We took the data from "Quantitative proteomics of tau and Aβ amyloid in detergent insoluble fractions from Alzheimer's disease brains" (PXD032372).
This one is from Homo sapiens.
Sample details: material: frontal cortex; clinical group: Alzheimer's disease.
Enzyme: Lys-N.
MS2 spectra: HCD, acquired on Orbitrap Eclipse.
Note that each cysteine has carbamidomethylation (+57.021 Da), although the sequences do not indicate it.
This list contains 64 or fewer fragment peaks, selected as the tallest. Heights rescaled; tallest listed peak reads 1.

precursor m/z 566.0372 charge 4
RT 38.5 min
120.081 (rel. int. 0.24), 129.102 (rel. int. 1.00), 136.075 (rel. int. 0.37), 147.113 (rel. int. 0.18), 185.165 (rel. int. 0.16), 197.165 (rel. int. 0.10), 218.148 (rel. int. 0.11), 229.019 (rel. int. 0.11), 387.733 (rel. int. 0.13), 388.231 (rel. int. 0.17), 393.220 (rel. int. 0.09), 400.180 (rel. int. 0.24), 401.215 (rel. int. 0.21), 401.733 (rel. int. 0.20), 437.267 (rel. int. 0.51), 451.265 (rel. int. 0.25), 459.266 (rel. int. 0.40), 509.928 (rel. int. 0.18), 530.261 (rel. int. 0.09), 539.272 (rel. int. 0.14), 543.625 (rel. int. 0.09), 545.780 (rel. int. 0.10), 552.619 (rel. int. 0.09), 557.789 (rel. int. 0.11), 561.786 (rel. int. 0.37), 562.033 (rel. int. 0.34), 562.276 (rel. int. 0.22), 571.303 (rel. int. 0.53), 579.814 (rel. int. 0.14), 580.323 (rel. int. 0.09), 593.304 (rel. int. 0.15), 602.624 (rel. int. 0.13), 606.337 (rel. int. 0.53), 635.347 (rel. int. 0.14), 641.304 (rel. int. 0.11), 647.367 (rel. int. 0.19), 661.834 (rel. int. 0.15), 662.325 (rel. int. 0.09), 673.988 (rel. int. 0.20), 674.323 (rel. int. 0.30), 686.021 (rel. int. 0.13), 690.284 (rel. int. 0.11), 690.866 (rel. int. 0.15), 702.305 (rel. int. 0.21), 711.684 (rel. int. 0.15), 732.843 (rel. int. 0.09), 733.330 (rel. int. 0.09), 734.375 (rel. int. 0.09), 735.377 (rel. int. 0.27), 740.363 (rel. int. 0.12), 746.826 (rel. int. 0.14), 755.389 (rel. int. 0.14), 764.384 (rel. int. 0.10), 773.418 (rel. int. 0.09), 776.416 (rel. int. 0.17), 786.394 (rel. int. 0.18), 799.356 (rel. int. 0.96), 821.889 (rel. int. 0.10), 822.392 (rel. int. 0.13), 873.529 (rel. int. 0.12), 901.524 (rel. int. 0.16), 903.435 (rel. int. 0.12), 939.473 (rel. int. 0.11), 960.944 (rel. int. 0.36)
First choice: KLVDYDSARHHYESLQTAK (confident)
Modified residues: none | Calculated mass: 2260.1236 Da | Measured neutral mass: 2260.120 Da
Fragment assignments: 129.10 y1-H2O; 136.08 imm. Y; 147.11 y1; 218.15 y2; 509.93 y13^3; 530.26 y9-NH3^2; 561.79 precursor-NH3^4; 562.03 precursor-NH3^4+i; 593.30 b10^2; 602.62 y15^3; 647.37 y6; 661.83 b11^2; 673.99 y17^3; 674.32 y17^3+i; 711.68 y18^3; 734.38 b6; 755.39 y13-H2O^2; 764.38 y13^2; 776.42 y7; 903.44 y15^2; 939.47 y8; 960.94 y16^2